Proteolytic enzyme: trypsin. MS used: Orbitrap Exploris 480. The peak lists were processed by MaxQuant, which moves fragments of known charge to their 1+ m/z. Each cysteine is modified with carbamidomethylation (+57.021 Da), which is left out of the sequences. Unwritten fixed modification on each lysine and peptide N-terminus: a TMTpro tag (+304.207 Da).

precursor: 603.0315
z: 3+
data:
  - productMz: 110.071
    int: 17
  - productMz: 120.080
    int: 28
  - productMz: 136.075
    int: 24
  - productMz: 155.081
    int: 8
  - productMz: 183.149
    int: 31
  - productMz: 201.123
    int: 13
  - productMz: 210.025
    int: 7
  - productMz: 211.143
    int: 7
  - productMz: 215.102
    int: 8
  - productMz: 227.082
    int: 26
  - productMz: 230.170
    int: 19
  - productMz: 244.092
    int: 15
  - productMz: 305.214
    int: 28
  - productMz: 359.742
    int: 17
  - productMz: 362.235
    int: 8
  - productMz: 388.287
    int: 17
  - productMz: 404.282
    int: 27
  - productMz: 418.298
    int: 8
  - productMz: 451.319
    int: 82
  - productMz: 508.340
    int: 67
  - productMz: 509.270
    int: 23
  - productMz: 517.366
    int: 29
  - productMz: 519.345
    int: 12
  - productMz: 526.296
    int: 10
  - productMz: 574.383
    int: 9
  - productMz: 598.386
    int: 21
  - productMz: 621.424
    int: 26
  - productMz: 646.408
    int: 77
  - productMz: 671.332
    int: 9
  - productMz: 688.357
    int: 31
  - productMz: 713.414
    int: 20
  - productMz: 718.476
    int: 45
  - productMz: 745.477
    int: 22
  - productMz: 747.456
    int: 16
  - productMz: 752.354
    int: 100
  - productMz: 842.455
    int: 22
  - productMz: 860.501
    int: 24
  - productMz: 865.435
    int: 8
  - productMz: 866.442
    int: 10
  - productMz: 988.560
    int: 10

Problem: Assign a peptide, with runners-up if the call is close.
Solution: VLEVDQTPIGK - 0.99

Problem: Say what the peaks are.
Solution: 451.319: y1+; 508.340: y2+; 621.424: y3+; 718.476: y4+; 359.742: y4++; 404.282: b1+; 517.366: b2+; 646.408: b3+; 745.477: b4+; 860.501: b5+; 988.560: b6+; 183.149: internal PI-CO; 211.143: internal PI; 215.102: internal VD; 244.092: internal DQ; 305.214: tag ion

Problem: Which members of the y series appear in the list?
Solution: y1, y2, y3 and y4.

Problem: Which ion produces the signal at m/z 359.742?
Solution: What appears at m/z 359.742 is y4++, namely the last 4 residues (PIGK), charge 2+.